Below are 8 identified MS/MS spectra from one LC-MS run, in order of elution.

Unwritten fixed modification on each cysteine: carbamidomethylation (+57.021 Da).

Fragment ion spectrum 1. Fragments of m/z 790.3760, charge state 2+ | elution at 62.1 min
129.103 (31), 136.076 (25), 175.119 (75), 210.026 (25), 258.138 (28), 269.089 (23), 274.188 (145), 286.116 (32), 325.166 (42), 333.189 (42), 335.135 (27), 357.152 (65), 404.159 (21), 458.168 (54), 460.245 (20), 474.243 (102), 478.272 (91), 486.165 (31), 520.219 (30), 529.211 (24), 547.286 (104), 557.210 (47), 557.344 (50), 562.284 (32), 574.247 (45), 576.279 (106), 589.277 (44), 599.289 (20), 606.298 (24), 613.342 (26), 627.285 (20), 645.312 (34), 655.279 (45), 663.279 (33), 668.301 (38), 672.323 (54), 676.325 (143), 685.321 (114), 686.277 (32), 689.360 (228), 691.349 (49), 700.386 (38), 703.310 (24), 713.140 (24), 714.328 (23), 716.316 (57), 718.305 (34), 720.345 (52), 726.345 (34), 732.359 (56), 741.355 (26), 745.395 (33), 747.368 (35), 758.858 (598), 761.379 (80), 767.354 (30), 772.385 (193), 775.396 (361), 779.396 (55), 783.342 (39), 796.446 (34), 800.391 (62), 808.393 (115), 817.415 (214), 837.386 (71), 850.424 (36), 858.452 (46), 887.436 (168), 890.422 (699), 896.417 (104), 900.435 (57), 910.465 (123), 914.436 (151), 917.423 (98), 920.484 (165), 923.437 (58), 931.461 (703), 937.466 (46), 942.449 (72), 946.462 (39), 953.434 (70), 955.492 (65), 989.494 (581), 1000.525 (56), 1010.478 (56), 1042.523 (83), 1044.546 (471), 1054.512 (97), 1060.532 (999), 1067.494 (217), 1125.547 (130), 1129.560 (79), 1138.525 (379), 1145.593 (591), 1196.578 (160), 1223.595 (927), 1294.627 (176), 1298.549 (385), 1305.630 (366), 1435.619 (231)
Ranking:
  GNNAYAVDVESADVR [confident, 99%]
Chemical formula: C65H102N20O26; Error: +6.3 ppm; Bonds covered: 10 of 14; Species: Toxoplasma gondii; Measured neutral mass: 1578.737 Da
Labelled peaks: Y immonium at 136.08 | y1+ at 175.12 | b3-NH3+ at 269.09 | y2+ at 274.19 | b3+ at 286.12 | b4+ at 357.15 | b5+ at 520.22 | y5+ at 547.29 | y6+ at 676.33 | y7+ at 775.40 | y8+ at 890.42 | y9+ at 989.49 | y10-H2O+ at 1042.52 | y10+ at 1060.53 | y11+ at 1223.60 | y12+ at 1294.63
Another precursor seems to contribute: AAMCTLNQLNEGTR, charge 2, m/z 789.87; its peaks: y3+ at 333.19 | y5+ at 576.28 | y6+ at 689.36 | y7+ at 817.42 | y8+ at 931.46 | y9+ at 1044.55 | y10+ at 1145.59 | y11+ at 1305.63

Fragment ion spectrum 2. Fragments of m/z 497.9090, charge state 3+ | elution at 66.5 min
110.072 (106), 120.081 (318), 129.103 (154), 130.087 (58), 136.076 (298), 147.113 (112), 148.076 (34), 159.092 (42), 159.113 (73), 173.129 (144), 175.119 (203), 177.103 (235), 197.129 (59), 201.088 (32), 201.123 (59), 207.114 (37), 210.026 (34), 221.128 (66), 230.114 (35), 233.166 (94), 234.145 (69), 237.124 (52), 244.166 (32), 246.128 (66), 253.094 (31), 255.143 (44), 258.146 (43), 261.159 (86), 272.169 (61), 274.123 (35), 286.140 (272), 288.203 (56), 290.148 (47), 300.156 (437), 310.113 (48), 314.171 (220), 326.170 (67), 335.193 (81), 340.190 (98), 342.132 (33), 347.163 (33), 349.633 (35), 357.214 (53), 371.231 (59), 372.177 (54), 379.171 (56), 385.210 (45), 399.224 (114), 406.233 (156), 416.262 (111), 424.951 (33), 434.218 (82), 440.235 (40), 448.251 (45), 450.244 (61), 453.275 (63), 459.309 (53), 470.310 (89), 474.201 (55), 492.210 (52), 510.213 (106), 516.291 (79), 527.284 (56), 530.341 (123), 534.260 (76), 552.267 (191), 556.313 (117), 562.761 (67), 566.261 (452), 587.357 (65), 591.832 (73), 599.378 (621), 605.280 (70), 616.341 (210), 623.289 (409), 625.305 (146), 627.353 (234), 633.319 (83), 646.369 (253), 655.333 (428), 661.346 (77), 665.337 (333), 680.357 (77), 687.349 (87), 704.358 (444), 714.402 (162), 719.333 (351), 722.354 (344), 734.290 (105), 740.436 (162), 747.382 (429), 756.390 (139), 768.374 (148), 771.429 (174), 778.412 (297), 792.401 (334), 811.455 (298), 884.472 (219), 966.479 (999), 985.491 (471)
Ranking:
  GFPSHGMLVCATSK [confident, 99%]
Chemical formula: C64H102N18O19S2; Error: +2.8 ppm; Bonds covered: 9 of 13; Measured neutral mass: 1490.705 Da
Labelled peaks: H immonium at 110.07 | F immonium at 120.08 | y1-H2O+ at 129.10 | y1-NH3+ at 130.09 | y1+ at 147.11 | y3-H2O++ at 159.09 | a2+ at 177.10 | y2+ at 234.15 | y3+ at 335.19 | int(PSHG) at 379.17 | y4+ at 406.23 | int(PSHGM) at 510.21 | y10++ at 552.27 | y5+ at 566.26 | y6+ at 665.34 | y7+ at 778.41 | y9+ at 966.48

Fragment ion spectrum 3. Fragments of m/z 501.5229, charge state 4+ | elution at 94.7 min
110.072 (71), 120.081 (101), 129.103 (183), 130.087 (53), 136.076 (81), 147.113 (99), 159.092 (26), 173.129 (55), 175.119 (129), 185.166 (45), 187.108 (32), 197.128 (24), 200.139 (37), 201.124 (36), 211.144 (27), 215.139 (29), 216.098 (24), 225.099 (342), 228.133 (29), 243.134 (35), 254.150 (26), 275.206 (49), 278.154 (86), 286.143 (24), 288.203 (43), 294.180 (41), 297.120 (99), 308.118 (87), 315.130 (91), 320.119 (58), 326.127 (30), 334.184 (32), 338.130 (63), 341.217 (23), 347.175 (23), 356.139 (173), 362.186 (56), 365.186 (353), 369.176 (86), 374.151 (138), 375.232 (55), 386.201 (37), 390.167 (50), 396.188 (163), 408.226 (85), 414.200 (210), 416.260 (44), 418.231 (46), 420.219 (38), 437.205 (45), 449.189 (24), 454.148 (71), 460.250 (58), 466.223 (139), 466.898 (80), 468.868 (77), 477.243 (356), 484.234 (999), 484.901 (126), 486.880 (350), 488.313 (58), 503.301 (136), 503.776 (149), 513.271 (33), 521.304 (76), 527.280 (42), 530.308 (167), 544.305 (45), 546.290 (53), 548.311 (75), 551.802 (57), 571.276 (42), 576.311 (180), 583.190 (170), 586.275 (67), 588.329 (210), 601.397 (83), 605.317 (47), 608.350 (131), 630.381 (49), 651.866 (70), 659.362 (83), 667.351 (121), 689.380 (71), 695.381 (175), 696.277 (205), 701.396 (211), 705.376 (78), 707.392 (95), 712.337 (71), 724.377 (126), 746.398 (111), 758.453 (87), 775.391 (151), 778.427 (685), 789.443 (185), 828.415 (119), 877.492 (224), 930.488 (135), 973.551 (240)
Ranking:
  QADVLSSSLENDKDILKK [probable, 90%]
Chemical formula: C85H147N23O32; Error: +2.1 ppm; Bonds covered: 10 of 17; Species: Toxoplasma gondii; Measured neutral mass: 2002.062 Da
Labelled peaks: y1-H2O+ at 129.10 | y1-NH3+ at 130.09 | y1+ at 147.11 | y2+ at 275.21 | b3-H2O+ at 297.12 | b3+ at 315.13 | a4+ at 386.20 | b4-H2O+ at 396.19 | b4+ at 414.20 | b5+ at 527.28 | y9++ at 551.80 | y10++ at 608.35 | y11++ at 651.87 | y12++ at 695.38 | y8+ at 973.55

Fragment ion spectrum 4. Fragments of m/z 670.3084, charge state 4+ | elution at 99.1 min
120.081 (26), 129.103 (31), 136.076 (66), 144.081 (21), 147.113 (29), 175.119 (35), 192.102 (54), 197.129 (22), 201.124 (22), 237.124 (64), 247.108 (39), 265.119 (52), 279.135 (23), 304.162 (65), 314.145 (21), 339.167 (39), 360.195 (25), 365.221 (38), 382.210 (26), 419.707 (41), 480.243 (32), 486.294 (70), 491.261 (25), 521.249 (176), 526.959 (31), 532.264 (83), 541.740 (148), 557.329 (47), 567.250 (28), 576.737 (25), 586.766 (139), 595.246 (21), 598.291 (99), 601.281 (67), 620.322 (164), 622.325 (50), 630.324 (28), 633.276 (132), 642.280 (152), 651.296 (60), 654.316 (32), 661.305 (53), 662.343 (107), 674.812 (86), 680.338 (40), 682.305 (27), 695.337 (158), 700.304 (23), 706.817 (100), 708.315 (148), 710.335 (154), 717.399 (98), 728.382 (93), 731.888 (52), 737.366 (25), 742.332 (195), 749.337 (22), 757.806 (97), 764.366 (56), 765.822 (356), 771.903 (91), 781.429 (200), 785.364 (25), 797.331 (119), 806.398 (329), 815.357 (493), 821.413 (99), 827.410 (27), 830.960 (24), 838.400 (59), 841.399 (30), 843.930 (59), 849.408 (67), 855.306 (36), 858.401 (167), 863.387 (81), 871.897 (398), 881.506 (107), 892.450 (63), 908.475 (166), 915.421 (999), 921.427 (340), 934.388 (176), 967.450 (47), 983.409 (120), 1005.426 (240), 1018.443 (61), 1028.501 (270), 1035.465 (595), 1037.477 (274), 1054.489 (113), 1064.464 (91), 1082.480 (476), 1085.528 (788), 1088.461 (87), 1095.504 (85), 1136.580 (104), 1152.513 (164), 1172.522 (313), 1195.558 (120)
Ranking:
  VKHEQTDEDIAFLM[+15.9949]AHDSDDFAK [confident, 99%]
Chemical formula: C115H172N30O42S; Error: +2.9 ppm; Bonds covered: 15 of 22; Measured neutral mass: 2677.204 Da
Labelled peaks: F immonium at 120.08 | y1-H2O+ at 129.10 | y1+ at 147.11 | y2-NH3+ at 201.12 | y3+ at 365.22 | b7++ at 419.71 | y4+ at 480.24 | b9++ at 541.74 | y10++ at 576.74 | b10++ at 598.29 | y11-CH4SO++ at 601.28 | b5+ at 622.33 | y11++ at 633.28 | y12-CH4SO++ at 674.81 | y6+ at 682.31 | y12++ at 706.82 | y13-CH4SO++ at 710.34 | y13++ at 742.33 | y7+ at 797.33 | b7+ at 838.40 | y8+ at 934.39 | b8+ at 967.45 | y9+ at 1005.43 | b9-H2O+ at 1064.46 | b9+ at 1082.48 | y10-CH4SO+ at 1088.46 | b10+ at 1195.56
Another precursor seems to contribute: YTIVDDQHNDWVSCVR, charge 3, m/z 669.64; its peaks: y1+ at 175.12 | b2+ at 265.12 | y4+ at 521.25 | y5+ at 620.32 | y6+ at 806.40 | y7+ at 921.43 | y8+ at 1035.47 | y9+ at 1172.52

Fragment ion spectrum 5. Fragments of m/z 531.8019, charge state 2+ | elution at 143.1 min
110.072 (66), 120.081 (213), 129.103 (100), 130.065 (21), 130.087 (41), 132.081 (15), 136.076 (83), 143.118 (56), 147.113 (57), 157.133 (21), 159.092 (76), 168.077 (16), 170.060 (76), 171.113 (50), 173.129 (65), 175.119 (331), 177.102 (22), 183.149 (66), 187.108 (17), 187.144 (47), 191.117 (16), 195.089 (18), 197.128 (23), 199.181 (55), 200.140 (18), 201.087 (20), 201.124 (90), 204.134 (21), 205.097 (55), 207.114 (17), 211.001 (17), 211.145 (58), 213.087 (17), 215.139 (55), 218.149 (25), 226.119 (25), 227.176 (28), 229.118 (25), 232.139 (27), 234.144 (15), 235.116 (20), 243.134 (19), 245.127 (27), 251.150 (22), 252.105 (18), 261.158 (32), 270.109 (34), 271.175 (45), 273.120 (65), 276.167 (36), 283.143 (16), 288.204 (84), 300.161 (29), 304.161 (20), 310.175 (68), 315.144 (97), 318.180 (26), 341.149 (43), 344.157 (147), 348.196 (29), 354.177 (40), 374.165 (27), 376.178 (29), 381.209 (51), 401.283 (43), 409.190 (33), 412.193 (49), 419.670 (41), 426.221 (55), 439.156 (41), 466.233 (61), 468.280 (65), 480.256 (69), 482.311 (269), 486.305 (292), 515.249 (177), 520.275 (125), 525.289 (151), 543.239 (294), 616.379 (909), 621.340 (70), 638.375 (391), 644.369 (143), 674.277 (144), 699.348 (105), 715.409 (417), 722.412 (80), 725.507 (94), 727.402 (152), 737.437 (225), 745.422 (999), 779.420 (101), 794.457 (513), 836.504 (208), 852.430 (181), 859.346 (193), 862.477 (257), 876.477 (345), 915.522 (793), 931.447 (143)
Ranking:
  FGLEGASLLR [confident, 99%]
Chemical formula: C48H79N13O14; Error: +2.2 ppm; Bonds covered: 6 of 9; Species: Toxoplasma gondii; Measured neutral mass: 1061.589 Da
Labelled peaks: F immonium at 120.08 | y1+ at 175.12 | a2+ at 177.10 | b2+ at 205.10 | y2-NH3+ at 271.18 | y2+ at 288.20 | b3+ at 318.18 | y6+ at 616.38 | y7+ at 745.42 | y9+ at 915.52

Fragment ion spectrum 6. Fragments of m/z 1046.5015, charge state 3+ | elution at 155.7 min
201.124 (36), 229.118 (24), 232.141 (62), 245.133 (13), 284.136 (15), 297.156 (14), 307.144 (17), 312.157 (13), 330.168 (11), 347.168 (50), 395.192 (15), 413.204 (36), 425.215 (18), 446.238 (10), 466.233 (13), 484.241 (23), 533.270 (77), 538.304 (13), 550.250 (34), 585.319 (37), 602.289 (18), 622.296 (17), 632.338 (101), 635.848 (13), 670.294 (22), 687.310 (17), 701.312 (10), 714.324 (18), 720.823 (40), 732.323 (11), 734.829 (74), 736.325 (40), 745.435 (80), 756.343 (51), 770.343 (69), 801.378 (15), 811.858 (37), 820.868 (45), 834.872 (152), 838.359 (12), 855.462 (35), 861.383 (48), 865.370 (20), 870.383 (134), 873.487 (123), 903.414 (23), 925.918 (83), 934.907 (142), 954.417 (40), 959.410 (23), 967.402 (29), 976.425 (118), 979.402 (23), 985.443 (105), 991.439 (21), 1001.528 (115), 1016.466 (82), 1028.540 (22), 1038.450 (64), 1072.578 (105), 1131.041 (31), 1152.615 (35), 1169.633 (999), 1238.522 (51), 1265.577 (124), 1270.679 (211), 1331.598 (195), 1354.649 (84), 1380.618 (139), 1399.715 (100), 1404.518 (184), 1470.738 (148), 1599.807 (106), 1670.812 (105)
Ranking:
  DLTTAETFHWEHAEAETPAQQIVSVNGR [probable, 90%]
Chemical formula: C136H205N39O47; Error: -0.7 ppm; Bonds covered: 11 of 27; Species: Toxoplasma gondii; Measured neutral mass: 3136.483 Da
Labelled peaks: a2+ at 201.12 | b2+ at 229.12 | y2+ at 232.14 | int(PAQ) at 297.16 | b3-H2O+ at 312.16 | b3+ at 330.17 | b4-H2O+ at 413.20 | int(PAQQ) at 425.22 | b5-H2O+ at 484.24 | b7-H2O+ at 714.32 | b12++ at 734.83 | b13++ at 770.34 | b14++ at 834.87 | y8-NH3+ at 855.46 | b8-H2O+ at 861.38 | b15++ at 870.38 | b16-H2O++ at 925.92 | b16++ at 934.91 | b17-H2O++ at 976.43 | b17++ at 985.44 | b9+ at 1016.47 | b11+ at 1331.60

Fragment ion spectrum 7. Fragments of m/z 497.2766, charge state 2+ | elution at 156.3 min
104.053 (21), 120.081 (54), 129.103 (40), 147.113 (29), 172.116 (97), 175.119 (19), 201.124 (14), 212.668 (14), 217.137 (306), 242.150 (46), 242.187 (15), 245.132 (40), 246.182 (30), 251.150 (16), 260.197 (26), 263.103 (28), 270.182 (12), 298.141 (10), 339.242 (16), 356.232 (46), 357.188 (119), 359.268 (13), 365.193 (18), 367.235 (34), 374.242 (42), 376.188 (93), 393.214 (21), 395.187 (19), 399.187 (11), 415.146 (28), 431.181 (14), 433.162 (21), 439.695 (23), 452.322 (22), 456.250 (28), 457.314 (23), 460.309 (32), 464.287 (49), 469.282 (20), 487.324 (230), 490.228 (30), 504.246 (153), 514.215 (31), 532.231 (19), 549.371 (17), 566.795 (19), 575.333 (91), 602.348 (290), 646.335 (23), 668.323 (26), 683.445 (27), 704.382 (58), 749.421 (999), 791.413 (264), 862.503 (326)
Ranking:
  MLFDIQVK [confident, 99%]
Chemical formula: C46H76N10O12S; Error: +2.2 ppm; Bonds covered: 7 of 7; Species: Toxoplasma gondii; Measured neutral mass: 992.539 Da
Labelled peaks: M immonium at 104.05 | F immonium at 120.08 | y1-H2O+ at 129.10 | y1+ at 147.11 | a2+ at 217.14 | int(IQ) at 242.15 | b2+ at 245.13 | y2+ at 246.18 | int(FD) at 263.10 | y3-H2O+ at 356.23 | y3+ at 374.24 | int(LFD) at 376.19 | y4+ at 487.32 | int(FDIQ) at 504.25 | y5+ at 602.35 | y6+ at 749.42 | y7+ at 862.50
Another precursor seems to contribute: LKLPPFSEDTVLK, charge 3, m/z 496.29; its peaks: b2+ at 242.19 | y2+ at 260.20 | y3+ at 359.27 | b4+ at 452.32 | y6+ at 704.38 | y7+ at 791.41

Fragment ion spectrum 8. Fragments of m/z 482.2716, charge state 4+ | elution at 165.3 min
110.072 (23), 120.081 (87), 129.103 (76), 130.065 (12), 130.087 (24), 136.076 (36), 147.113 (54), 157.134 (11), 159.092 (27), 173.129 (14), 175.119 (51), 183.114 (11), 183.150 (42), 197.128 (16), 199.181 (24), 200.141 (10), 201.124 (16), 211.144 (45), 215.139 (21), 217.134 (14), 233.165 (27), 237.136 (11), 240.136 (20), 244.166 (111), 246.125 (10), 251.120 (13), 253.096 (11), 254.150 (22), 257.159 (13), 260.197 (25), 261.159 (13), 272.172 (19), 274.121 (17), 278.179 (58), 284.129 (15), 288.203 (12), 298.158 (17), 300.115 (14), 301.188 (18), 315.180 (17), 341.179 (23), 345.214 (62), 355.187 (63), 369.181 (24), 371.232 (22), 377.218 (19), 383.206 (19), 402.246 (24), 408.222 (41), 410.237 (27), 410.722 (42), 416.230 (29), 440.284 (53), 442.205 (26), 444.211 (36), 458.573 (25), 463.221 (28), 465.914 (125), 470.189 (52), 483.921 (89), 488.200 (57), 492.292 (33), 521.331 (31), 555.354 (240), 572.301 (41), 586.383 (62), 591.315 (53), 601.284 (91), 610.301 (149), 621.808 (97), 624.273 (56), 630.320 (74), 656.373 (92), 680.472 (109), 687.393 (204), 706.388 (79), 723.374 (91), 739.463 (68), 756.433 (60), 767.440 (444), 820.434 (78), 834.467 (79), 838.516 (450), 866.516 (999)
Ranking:
  KWTLELKEDDLPLTPK [probable, 90%]
Chemical formula: C89H144N20O27; Error: +3.3 ppm; Bonds covered: 7 of 15; Species: Toxoplasma gondii; Measured neutral mass: 1925.057 Da
Labelled peaks: y1-H2O+ at 129.10 | y1-NH3+ at 130.09 | y1+ at 147.11 | W immonium at 159.09 | y2+ at 244.17 | y5++ at 278.18 | b2-NH3+ at 298.16 | b2+ at 315.18 | y3+ at 345.21 | b6-H2O++ at 377.22 | b3+ at 416.23 | y4-H2O+ at 440.28 | y5+ at 555.35 | b9++ at 572.30

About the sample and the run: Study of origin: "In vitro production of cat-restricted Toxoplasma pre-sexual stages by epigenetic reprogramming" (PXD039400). The study's record names Homo sapiens and Toxoplasma gondii RH. Sample conditions: strain: RH AP2XII-1 mAID / AP2XI-2 mAID; material: infected human foreskin fibroblast cells; genotype: AP2XII-1 and AP2XI-2 conditional double knockdown (auxin-inducible degron); treatment: indole-3-acetic acid (AP2 depletion); time: 48 h; medium: DMEM with 10% fetal bovine serum. Enzyme: trypsin. MS/MS acquired on Q Exactive HF.